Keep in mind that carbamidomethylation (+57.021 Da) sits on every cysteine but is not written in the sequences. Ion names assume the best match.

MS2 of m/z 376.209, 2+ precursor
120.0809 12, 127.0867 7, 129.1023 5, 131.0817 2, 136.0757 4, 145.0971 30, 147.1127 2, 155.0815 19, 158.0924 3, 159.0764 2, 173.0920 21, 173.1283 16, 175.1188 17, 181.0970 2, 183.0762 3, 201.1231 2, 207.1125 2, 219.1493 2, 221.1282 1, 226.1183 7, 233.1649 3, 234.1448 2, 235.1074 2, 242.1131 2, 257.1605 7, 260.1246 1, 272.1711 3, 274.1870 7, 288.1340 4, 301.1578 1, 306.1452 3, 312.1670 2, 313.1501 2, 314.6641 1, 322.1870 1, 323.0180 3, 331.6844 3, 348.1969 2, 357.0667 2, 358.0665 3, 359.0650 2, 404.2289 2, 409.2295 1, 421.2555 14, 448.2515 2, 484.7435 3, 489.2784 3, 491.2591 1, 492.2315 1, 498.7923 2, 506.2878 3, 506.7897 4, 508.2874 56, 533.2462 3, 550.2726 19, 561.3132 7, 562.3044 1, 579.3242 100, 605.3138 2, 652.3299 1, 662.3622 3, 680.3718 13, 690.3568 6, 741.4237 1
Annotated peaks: 175.12: y1 | 274.19: y2 | 421.26: y3 | 508.29: y4 | 579.32: y5 | 680.37: y6 | 173.09: b2 | 158.09: y1-NH3 | 257.16: y2-NH3 | 404.23: y3-NH3 | 491.26: y4-NH3 | 561.31: y5-H2O | 662.36: y6-H2O | 331.68: y6-H2O^2+ | 155.08: b2-H2O | 226.12: b3-H2O | 313.15: b4-H2O | 145.10: a2 | 131.08: int. AS-CO | 159.08: int. AS | 207.11: int. SF-CO | 235.11: int. SF | 242.11: int. TAS-H2O | 260.12: int. TAS | 288.13: int. ASF-H2O | 306.15: int. ASF | 120.08: immonium F
Plausible peptides: {"ATASFVR": 0.99}
Chemical formula: C33H54N10O10; Monoisotopic mass: 750.4024 Da; Intensity explained: 73%; Cleavages seen: 6 of 6; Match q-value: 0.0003; From protein: Proteasome subunit beta (PRE1, Q5AJZ5); Protein positions: 80-86; Protein's organism: Candida albicans; Precursor neutral mass: 750.403 Da; Stretches of unproven order: none

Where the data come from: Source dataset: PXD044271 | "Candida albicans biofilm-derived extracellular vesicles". The analysed material came from Candida albicans. Experimental condition: strain: SC5314; material: biofilm-derived extracellular vesicles; medium: RPMI 1640 with HEPES; time: 48 h biofilm growth. The proteins had been digested by trypsin. Acquired on Q Exactive HF.